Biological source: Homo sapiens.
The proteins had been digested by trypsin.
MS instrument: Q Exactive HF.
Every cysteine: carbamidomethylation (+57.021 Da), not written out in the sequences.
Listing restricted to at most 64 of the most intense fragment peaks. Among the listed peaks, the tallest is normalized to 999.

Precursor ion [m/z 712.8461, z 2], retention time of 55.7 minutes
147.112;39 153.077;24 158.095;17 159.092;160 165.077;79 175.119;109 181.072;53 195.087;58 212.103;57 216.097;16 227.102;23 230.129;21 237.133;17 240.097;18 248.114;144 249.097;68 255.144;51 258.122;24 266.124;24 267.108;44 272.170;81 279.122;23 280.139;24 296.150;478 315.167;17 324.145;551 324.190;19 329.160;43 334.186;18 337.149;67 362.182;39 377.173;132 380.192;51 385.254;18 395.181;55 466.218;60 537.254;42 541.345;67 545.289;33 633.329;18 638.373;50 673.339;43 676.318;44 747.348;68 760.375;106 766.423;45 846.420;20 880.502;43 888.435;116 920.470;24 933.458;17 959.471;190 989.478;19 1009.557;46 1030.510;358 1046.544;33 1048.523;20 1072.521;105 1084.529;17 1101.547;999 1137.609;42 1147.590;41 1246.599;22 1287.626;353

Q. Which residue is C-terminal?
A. Arginine (R).

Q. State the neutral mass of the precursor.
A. 1423.678 Da, where the mass equals 2 times (m/z − 1.00728).

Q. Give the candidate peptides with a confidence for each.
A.
* HWAAAQSQCLPR (very strong)

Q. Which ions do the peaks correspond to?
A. 175.119: y1, 272.170: y2, 385.254: y3, 545.289: y4, 673.339: y5, 760.375: y6, 888.435: y7, 959.471: y8, 1030.510: y9, 1101.547: y10, 1287.626: y11, 324.145: b2, 395.181: b3, 466.218: b4, 537.254: b5, 158.095: y1-NH3, 255.144: y2-NH3, 1084.529: y10-NH3, 377.173: b3-H2O, 296.150: a2, 216.097: int. QS, 230.129: int. WA-CO, 258.122: int. WA, 329.160: int. WAA, 159.092: imm. W

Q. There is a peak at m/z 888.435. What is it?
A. What appears at m/z 888.435 is y7, namely the last 7 residues (QSQCLPR), charge 1+.

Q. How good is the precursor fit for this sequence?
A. Theory gives m/z 712.8462; the error is then -0.2 ppm.

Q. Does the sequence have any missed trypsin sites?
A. Missed cleavages: none.